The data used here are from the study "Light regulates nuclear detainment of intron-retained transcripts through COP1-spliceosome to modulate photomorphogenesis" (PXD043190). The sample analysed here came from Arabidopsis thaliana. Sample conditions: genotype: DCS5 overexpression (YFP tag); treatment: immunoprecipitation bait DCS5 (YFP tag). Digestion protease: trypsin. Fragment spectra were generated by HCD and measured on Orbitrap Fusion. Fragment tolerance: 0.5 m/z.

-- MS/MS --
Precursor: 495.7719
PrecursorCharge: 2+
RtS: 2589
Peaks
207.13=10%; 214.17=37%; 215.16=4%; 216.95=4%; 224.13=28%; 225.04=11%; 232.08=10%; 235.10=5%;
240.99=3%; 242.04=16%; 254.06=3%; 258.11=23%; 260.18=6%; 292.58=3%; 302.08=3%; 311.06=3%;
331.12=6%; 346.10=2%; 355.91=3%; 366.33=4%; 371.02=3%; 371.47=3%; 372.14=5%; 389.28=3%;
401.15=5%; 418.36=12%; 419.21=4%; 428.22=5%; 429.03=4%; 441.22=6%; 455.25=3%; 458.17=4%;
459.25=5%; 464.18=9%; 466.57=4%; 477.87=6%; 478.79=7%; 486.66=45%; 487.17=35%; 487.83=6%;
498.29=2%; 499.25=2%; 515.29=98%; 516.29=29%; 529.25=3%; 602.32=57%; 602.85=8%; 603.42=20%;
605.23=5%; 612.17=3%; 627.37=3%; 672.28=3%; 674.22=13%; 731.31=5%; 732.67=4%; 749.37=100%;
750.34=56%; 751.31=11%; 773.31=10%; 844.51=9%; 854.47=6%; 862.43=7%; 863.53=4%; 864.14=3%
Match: QLFSPSVGR (99%)
Theoretical neutral mass: 989.5294 Da
Precursor mass error: -0.2 ppm
Matched intensity: 69%
Cleavages seen: 7 of 8
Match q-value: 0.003
Observed mass: 989.529 Da
Peak annotations: a2 = 214.17 | b2-H2O = 224.13 | y2 = 232.08 | b2 = 242.04 | y5 2+ = 258.11 | y3 = 331.12 | b3-NH3 = 372.14 | b3 = 389.28 | y4-NH3 = 401.15 | y4 = 418.36 | y4 M+1 = 419.21 | b4-H2O = 458.17 | b4-NH3 = 459.25 | precursor-H2O 2+ = 486.66 | y5-NH3 = 498.29 | y5 = 515.29 | y5 M+1 = 516.29 | y6 = 602.32 | y7 = 749.37 | y7 M+1 = 750.34 | y8-H2O = 844.51 | y8 = 862.43 | y8 M+1 = 863.53